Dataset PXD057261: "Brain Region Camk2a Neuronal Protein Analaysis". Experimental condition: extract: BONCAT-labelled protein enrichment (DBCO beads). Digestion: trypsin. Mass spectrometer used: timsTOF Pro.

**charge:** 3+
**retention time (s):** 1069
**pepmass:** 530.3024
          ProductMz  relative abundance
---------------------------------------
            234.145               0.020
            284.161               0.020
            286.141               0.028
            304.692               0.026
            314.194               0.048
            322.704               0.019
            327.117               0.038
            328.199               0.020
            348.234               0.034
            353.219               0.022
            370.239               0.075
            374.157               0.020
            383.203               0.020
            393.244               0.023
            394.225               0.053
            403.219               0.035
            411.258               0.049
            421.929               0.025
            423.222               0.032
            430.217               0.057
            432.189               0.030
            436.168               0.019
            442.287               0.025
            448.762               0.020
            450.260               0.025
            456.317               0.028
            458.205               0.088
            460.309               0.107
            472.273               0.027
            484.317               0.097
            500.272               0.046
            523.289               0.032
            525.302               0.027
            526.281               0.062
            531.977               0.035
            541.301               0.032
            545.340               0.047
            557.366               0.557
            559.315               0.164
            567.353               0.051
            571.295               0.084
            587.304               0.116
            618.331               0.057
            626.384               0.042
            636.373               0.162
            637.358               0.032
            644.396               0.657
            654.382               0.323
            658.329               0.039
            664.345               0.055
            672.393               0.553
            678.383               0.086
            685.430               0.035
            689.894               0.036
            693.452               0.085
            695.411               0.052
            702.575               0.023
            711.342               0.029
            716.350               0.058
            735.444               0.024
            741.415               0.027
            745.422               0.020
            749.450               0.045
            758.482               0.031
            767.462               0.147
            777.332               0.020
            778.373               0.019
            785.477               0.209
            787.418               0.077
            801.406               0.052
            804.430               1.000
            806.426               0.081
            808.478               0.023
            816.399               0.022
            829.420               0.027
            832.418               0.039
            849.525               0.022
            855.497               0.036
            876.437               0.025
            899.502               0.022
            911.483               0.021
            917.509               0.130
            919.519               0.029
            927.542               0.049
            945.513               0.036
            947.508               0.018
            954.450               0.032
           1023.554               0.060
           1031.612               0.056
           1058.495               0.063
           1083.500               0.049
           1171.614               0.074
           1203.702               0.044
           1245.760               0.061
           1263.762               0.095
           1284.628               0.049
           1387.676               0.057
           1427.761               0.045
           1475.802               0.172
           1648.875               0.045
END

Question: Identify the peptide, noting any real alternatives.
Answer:
- IKELTSIC[Carbamidomethyl]SPIISK (confidence 0.99)

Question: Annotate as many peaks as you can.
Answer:
804.430	y7
644.396	y6
557.366	y5
672.393	b6
654.382	b6-H2O
785.477	b7
1475.802	y13
767.462	b7-H2O
917.509	y8
460.309	y4
484.317	b4
458.205	internal IC[Carbamidomethyl]SP
678.383	b12++
567.353	b5-H2O
411.258	internal SPII
314.194	y6-NH3++
626.384	y6-H2O
945.513	b8
456.317	a4
472.273	internal KELT
450.260	y8-H2O++
393.244	b7++
353.219	b3-H2O
899.502	y8-H2O
234.145	y2
322.704	y6++

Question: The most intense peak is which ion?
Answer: The peak at m/z 804.430 is y7: the last 7 residues (CSPIISK), charge 1+.

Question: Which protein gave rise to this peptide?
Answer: Heat shock 70 kDa protein 4 (Hspa4, Q61316), residues 773 to 786.

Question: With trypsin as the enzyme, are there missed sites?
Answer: Total missed: 1 (after K2).